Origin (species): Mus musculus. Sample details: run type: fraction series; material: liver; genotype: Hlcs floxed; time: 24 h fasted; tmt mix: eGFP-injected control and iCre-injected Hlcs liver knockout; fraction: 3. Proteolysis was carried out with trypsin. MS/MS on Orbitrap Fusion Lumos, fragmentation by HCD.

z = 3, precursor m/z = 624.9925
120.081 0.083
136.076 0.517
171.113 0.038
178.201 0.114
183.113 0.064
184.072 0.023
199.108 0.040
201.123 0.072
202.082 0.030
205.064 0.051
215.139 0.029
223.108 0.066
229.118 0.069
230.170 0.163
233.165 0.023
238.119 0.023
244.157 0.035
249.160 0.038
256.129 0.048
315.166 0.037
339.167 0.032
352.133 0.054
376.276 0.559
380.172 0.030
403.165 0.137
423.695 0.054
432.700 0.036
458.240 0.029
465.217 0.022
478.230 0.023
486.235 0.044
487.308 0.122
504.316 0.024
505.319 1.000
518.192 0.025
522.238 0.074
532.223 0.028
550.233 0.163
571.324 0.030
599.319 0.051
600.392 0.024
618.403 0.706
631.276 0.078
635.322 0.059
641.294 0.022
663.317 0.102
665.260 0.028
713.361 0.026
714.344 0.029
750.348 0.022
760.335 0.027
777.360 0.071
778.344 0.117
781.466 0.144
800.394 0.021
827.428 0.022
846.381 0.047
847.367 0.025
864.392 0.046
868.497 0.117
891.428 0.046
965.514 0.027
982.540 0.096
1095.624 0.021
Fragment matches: 120.081 [imm(F)]; 136.076 [imm(Y)]; 171.113 [internal PT-CO]; 184.072 [internal NS-H2O]; 199.108 [internal PT]; 201.123 [a(2)]; 202.082 [internal NS]; 205.064 [internal GM(ox)]; 229.118 [b(2)]; 230.170 [tag ion]; 238.119 [internal PTG-H2O]; 244.157 [y(2)-H2O++]; 256.129 [internal PTG]; 315.166 [internal LNS]; 352.133 [internal GM(ox)F]; 376.276 [y(1)]; 403.165 [internal PTGM(ox)]; 465.217 [internal GM(ox)FL]; 478.230 [internal LNSY]; 487.308 [y(2)-H2O]; 505.319 [y(2)]; 522.238 [internal M(ox)FLN]; 550.233 [internal PTGM(ox)F]; 600.392 [y(3)-H2O]; 618.403 [y(3)]; 631.276 [b(6)]; 663.317 [internal PTGM(ox)FL]; 714.344 [b(7)-CH4SO]; 750.348 [a(7)]; 760.335 [b(7)-H2O]; 778.344 [b(7)]; 781.466 [y(4)]; 827.428 [b(8)-CH4SO]; 868.497 [y(5)]; 891.428 [b(8)]; 965.514 [y(6)-NH3]; 982.540 [y(6)]; 1095.624 [y(7)]
Proposed peptide: LDPTGM(ox)FLNSYLEK(tmt) [high, 95%]
Elemental formula: C82[13C]4H134N17[15N]O26S; Precursor mass error: +0.8 ppm; Cleavages seen: 9 of 13; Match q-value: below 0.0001; From protein: L-gulonolactone oxidase (Gulo, P58710); Protein positions: 424-437; Protein's organism: Mus musculus; Stretches of unproven order: L1-D2, P3-M6